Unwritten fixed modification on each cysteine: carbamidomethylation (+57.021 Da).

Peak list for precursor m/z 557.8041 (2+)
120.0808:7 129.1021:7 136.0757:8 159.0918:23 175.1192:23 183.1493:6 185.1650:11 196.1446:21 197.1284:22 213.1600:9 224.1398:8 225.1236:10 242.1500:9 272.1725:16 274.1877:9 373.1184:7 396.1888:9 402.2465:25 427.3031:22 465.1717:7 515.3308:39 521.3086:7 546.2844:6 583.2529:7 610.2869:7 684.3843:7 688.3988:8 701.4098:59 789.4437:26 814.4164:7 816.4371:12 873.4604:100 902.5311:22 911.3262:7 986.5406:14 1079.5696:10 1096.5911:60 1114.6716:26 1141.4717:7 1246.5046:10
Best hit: QLGDWLQVR (0.99)
Formula: C50H79N15O14 | Precursor error: +0.5 ppm | Matched intensity: 51% | Bond coverage: 8 of 8 | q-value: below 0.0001 | Order not shown by the fragments: none
Explained peaks:
159.0918 → imm. W
175.1192 → y1
224.1398 → b2-H2O
225.1236 → b2-NH3
242.1500 → b2
274.1877 → y2
396.1888 → b4-H2O
402.2465 → y3
515.3308 → y4
583.2529 → b5-NH3
684.3843 → y5-NH3
701.4098 → y5
816.4371 → y6
873.4604 → y7
986.5406 → y8

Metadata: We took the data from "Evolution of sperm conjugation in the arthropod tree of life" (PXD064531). Conditions of this sample: organism: Cuerna striata; material: spermatostyles (pooled from several males); extract: SDS-PAGE gel slice, in-gel tryptic digest; fraction: gel slice 2. Proteins were digested with trypsin. Instrument: Orbitrap Fusion Lumos.